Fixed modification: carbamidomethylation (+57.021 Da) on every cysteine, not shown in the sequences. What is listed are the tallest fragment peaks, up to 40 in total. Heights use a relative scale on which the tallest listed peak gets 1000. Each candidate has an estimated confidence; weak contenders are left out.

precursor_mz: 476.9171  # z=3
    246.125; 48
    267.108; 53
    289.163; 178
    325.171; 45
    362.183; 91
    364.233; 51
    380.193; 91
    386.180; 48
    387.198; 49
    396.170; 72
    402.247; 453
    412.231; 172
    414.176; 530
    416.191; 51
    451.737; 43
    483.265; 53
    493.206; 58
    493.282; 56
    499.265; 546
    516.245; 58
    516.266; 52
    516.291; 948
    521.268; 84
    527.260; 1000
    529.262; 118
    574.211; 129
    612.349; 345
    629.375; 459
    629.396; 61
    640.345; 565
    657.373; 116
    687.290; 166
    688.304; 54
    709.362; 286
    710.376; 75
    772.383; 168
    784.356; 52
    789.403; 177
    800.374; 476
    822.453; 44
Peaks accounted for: 267.11 [internal-EH], 289.16 [y2], 362.18 [internal-EHI-H2O], 364.23 [internal-HIL], 380.19 [internal-EHI], 386.18 [a3], 396.17 [b3-H2O], 402.25 [y3], 414.18 [b3], 499.27 [y4-NH3], 516.29 [y4], 527.26 [b4], 612.35 [y5-NH3], 629.38 [y5], 640.35 [b5], 772.38 [y6-NH3], 789.40 [y6], 800.37 [b6]
Top candidate: FEHILCLNLNR (almost certain)
Mods: only the fixed ones
Intensity explained: 77%
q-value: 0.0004
Order taken from the database: F1-H3, N10-R11

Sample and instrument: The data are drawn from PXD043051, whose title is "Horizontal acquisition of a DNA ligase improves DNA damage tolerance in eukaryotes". Source organism: Adineta vaga. Recorded for this sample: material: whole animal soluble protein extract. Digestion enzyme: trypsin. Tandem mass spectra were obtained on timsTOF Pro.